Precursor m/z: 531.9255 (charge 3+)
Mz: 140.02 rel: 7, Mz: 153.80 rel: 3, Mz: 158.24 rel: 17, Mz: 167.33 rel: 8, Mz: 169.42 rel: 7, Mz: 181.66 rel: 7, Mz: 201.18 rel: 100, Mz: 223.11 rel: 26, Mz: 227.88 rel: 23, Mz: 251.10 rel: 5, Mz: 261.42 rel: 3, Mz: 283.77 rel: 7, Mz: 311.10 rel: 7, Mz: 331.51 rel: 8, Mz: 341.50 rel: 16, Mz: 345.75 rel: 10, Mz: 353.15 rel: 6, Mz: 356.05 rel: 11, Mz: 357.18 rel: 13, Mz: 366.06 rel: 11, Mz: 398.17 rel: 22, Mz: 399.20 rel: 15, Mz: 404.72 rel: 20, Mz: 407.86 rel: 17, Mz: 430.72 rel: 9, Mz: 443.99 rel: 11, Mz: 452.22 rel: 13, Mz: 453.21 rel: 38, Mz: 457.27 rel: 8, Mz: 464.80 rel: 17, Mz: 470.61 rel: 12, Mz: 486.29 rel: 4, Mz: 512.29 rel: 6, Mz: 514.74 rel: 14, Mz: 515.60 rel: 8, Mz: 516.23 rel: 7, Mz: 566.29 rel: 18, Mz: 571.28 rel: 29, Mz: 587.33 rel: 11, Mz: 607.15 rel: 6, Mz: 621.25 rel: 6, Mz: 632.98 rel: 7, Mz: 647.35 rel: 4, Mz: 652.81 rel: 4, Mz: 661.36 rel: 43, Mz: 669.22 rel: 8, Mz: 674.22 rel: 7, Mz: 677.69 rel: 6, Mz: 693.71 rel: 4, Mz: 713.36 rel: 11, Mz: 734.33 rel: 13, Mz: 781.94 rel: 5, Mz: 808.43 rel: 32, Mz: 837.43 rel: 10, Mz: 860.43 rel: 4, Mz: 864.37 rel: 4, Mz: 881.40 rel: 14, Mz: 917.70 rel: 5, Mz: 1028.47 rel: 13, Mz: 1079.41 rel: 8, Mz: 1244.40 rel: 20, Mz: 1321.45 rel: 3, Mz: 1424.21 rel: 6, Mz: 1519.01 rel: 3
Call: YENDVLFFIYN[Deamidated]R (65%); else another sequence or form (35%)
Neutral mass: 1592.755 Da
Annotated peaks: 453.21 is y3, 566.29 is y4, 881.40 is b7, 1028.47 is b8, 357.18 is y5^2, 734.33 is b6, 713.36 is y5, 430.72 is y6^2, 621.25 is b5, 860.43 is y6, 864.37 is b7-17

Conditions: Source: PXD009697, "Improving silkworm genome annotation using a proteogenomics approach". Species of origin: Bombyx mori. The sample was digested using trypsin. Data were collected on LTQ Orbitrap.